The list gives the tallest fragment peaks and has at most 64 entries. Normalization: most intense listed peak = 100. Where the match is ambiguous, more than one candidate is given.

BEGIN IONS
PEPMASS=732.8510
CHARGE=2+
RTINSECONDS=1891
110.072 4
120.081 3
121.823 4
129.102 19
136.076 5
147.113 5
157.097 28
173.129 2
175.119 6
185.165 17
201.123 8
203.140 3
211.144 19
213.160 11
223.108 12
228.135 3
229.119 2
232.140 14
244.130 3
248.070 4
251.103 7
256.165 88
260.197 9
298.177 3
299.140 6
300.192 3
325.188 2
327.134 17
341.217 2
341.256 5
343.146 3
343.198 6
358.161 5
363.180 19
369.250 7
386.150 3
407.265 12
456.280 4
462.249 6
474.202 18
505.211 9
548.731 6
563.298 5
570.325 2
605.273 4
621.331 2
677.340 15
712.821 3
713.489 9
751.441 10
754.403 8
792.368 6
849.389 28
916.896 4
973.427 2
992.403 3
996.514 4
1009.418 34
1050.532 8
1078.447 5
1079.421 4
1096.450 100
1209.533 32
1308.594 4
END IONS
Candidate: GVVISC(cam)GDNTVMGR
Confidence: secure, 99%
Other contenders: nothing close
Modifications: carbamidomethylation on C6; Intensity explained: 70%; Bonds covered: 12 of 13; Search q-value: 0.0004; Protein's organism: Psylliodes chrysocephalus; Order not fixed by the main ion series: G1-V2
Assigned peaks:
175.12	y1 +R
232.14	y2 +G
363.18	y3 +M
462.25	y4 +V
563.30	y5 +T
677.34	y6 +N
792.37	y7 +D
849.39	y8 +G
1009.42	y9 +C(cam)
505.21	y9++
1096.45	y10 +S
548.73	y10++
1209.53	y11 +I
605.27	y11++
1308.59	y12 +V
157.10	b2 +GV
256.17	b3 +V
369.25	b4 +I
456.28	b5 +S
1078.45	y10-H2O
1079.42	y10-NH3
129.10	a2
341.26	a4
173.13	internal IS-CO
185.17	internal VI-CO
201.12	internal IS
213.16	internal VI
248.07	internal SC(cam)
300.19	internal VIS

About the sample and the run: The sample material stems from Psylliodes chrysocephalus. Recorded for this sample: material: whole body, adult females (pool of 4). Digested with trypsin. The fragmentation method was HCD, and the measurements were made on Q Exactive.